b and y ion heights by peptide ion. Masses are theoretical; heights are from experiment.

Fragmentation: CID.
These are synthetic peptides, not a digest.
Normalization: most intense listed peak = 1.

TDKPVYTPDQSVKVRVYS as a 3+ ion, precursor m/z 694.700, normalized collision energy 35
(345.177, 0.01) "b3+"
(524.283, 0.06) "y4+"
(533.306, 0.07) "y9++"
(541.298, 0.01) "b5+"
(590.820, 0.01) "y10++"
(616.793, 0.03) "b11++"
(623.351, 0.25) "y5+"
(639.346, 0.03) "y11++"
(666.328, 0.03) "b12++"
(751.446, 0.03) "y6+"
(771.402, 0.11) "y13++"
(805.409, 0.02) "b7+"
(820.936, 0.05) "y14++"
(850.515, 0.01) "y7+"
(869.462, 1.00) "y15++"
(933.510, 0.02) "y16++"
(937.547, 0.01) "y8+"
(1017.489, 0.03) "b9+"
(1065.605, 0.01) "y9+"
(1277.685, 0.03) "y11+"

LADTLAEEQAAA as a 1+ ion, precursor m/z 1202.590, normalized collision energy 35
(585.324, 0.02) "b6+"
(618.273, 0.02) "y6+"
(689.310, 0.02) "y7+"
(714.367, 0.05) "b7+"
(843.409, 0.13) "b8+"
(971.468, 0.20) "b9+"
(1042.505, 0.73) "b10+"
(1113.542, 1.00) "b11+"

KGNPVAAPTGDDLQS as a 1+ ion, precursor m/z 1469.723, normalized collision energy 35
(496.288, 0.07) "b5+"
(567.325, 0.13) "b6+"
(577.246, 0.01) "y5+"
(634.268, 0.02) "y6+"
(638.362, 0.73) "b7+"
(735.415, 0.04) "b8+"
(832.368, 1.00) "y8+"
(836.462, 0.09) "b9+"
(893.484, 0.05) "b10+"
(903.405, 0.52) "y9+"
(974.443, 0.17) "y10+"
(1008.511, 0.67) "b11+"
(1073.511, 0.01) "y11+"
(1123.538, 0.96) "b12+"
(1170.564, 0.58) "y12+"
(1236.622, 0.35) "b13+"
(1284.607, 0.10) "y13+"
(1341.628, 0.20) "y14+"
(1364.680, 0.80) "b14+"

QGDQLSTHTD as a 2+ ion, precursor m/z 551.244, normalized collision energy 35
(235.092, 0.03) "y2+"
(301.114, 0.03) "b3+"
(372.151, 0.06) "y3+"
(401.190, 0.01) "y7++"
(429.173, 0.02) "b4+"
(434.201, 0.03) "b8++"
(458.704, 0.03) "y8++"
(473.199, 0.10) "y4+"
(484.725, 0.08) "b9++"
(487.215, 0.01) "y9++"
(542.257, 1.00) "b5+"
(560.231, 0.28) "y5+"
(629.289, 0.02) "b6+"
(673.315, 0.11) "y6+"
(801.374, 0.02) "y7+"
(867.396, 0.02) "b8+"
(916.401, 0.02) "y8+"
(973.422, 0.01) "y9+"

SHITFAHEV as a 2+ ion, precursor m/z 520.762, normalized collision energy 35
(225.098, 0.69) "b2+"
(247.129, 0.02) "y2+"
(338.182, 0.50) "b3+"
(384.188, 0.17) "y3+"
(397.701, 0.30) "b7++"
(439.230, 0.08) "b4+"
(455.225, 0.09) "y4+"
(462.222, 1.00) "b8++"
(477.246, 0.13) "y8++"
(586.298, 0.11) "b5+"
(602.293, 0.11) "y5+"
(657.336, 0.13) "b6+"
(703.341, 0.62) "y6+"
(794.394, 0.13) "b7+"
(816.425, 0.71) "y7+"

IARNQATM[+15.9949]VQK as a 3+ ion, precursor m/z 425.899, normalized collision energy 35
(147.113, 0.11) "y1+"
(185.128, 0.11) "b2+"
(228.140, 0.05) "b4++"
(261.141, 0.05) "y4++"
(275.171, 0.11) "y2+"
(292.169, 0.21) "b5++"
(311.665, 0.26) "y5++"
(327.688, 0.47) "b6++"
(347.184, 0.16) "y6++"
(374.240, 0.21) "y3+"
(378.212, 0.16) "b7++"
(411.213, 0.32) "y7++"
(451.729, 0.16) "b8++"
(501.263, 0.05) "b9++"
(521.275, 0.42) "y4+"
(546.285, 0.42) "y9++"
(565.293, 0.37) "b10++"
(581.803, 1.00) "y10++"
(583.331, 0.26) "b5+"
(622.323, 0.95) "y5+"
(654.368, 0.11) "b6+"
(693.360, 0.16) "y6+"

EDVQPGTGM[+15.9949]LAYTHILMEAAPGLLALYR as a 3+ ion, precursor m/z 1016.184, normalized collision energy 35
(344.145, 0.01) "b3+"
(451.777, 0.02) "y8++"
(472.204, 0.04) "b4+"
(522.303, 0.01) "y4+"
(635.388, 0.03) "y5+"
(709.397, 0.01) "y13++"
(727.326, 0.01) "b7+"
(748.472, 0.01) "y6+"
(805.493, 0.02) "y7+"
(871.925, 0.05) "b16++"
(884.993, 0.01) "y16++"
(902.546, 0.64) "y8+"
(937.445, 0.05) "b17++"
(966.524, 0.04) "y17++"
(973.583, 0.16) "y9+"
(1002.043, 0.07) "y18++"
(1037.485, 0.06) "b19++"
(1044.620, 0.08) "y10+"
(1058.585, 0.02) "y19++"
(1073.003, 0.35) "b20++"
(1115.504, 0.01) "b11+"
(1121.530, 0.01) "b21++"
(1132.103, 0.02) "y20++"
(1160.613, 0.08) "y21++"
(1173.663, 0.06) "y11+"
(1206.582, 0.02) "b23++"
(1211.137, 0.02) "y22++"
(1239.648, 0.03) "y23++"
(1278.567, 0.03) "b12+"
(1288.174, 1.00) "y24++"
(1298.643, 0.01) "b25++"
(1304.703, 0.06) "y12+"
(1355.185, 0.01) "b26++"
(1417.787, 0.02) "y13+"
(1436.717, 0.02) "b27++"

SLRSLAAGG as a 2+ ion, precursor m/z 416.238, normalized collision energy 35
(133.061, 0.21) "y2+"
(201.123, 0.08) "b2+"
(204.098, 0.19) "y3+"
(275.135, 0.10) "y4+"
(314.692, 0.02) "b6++"
(350.211, 0.18) "b7++"
(357.224, 0.10) "b3+"
(372.722, 0.03) "y8++"
(378.722, 0.72) "b8++"
(388.219, 0.08) "y5+"
(444.257, 0.02) "b4+"
(475.251, 0.05) "y6+"
(557.341, 0.25) "b5+"
(628.378, 0.56) "b6+"
(631.352, 0.13) "y7+"
(699.415, 1.00) "b7+"

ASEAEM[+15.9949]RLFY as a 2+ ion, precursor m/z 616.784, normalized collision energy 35
(182.081, 0.05) "y1+"
(288.119, 0.03) "b3+"
(329.150, 0.60) "y2+"
(359.156, 0.03) "b4+"
(373.189, 0.02) "y5++"
(396.171, 0.03) "b7++"
(442.234, 0.03) "y3+"
(452.713, 0.30) "b8++"
(473.229, 0.03) "y7++"
(488.199, 0.07) "b5+"
(526.247, 1.00) "b9++"
(537.750, 0.08) "y8++"
(581.266, 0.06) "y9++"
(598.335, 0.28) "y4+"
(635.234, 0.03) "b6+"
(745.370, 0.12) "y5+"
(791.335, 0.07) "b7+"
(874.413, 0.12) "y6+"
(904.419, 0.96) "b8+"
(945.450, 0.10) "y7+"
(1051.488, 0.23) "b9+"
(1074.492, 0.02) "y8+"

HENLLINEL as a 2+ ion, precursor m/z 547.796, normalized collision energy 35
(261.145, 0.05) "y2+"
(360.706, 0.03) "b6++"
(375.187, 0.45) "y3+"
(417.727, 0.09) "b7++"
(482.248, 1.00) "b8++"
(488.271, 0.17) "y4+"
(494.236, 0.08) "b4+"
(601.356, 0.06) "y5+"
(607.320, 0.35) "b5+"
(720.404, 0.95) "b6+"
(834.447, 0.17) "b7+"
(963.489, 0.16) "b8+"

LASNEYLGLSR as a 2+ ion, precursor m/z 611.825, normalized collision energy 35
(175.119, 0.04) "y1+"
(185.128, 0.08) "b2+"
(262.151, 0.30) "y2+"
(272.160, 0.08) "b3+"
(273.174, 0.02) "y5++"
(354.706, 0.04) "y6++"
(375.235, 0.15) "y3+"
(386.203, 0.06) "b4+"
(419.227, 0.03) "y7++"
(432.257, 1.00) "y4+"
(476.248, 0.05) "y8++"
(515.246, 0.20) "b5+"
(519.764, 0.42) "y9++"
(545.341, 0.66) "y5+"
(555.283, 0.16) "y10++"
(678.309, 0.14) "b6+"
(708.404, 0.92) "y6+"
(791.393, 0.18) "b7+"
(837.446, 0.32) "y7+"
(848.415, 0.07) "b8+"
(951.489, 0.21) "y8+"
(961.499, 0.17) "b9+"
(1038.521, 0.76) "y9+"
(1048.531, 0.07) "b10+"
(1109.559, 0.08) "y10+"

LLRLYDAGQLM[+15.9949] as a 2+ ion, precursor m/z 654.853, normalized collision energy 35
(227.175, 0.02) "b2+"
(279.137, 0.61) "y2+"
(383.277, 0.26) "b3+"
(407.196, 0.07) "y3+"
(451.758, 0.02) "b8++"
(464.217, 0.33) "y4+"
(496.361, 0.18) "b4+"
(515.788, 0.25) "b9++"
(535.254, 0.31) "y5+"
(541.769, 0.04) "y9++"
(572.330, 0.33) "b10++"
(598.311, 0.14) "y10++"
(659.424, 0.23) "b5+"
(774.451, 0.45) "b6+"
(813.345, 0.09) "y7+"
(845.488, 0.63) "b7+"
(902.509, 0.19) "b8+"
(926.429, 0.21) "y8+"
(1030.568, 1.00) "b9+"
(1082.530, 0.10) "y9+"
(1143.652, 0.95) "b10+"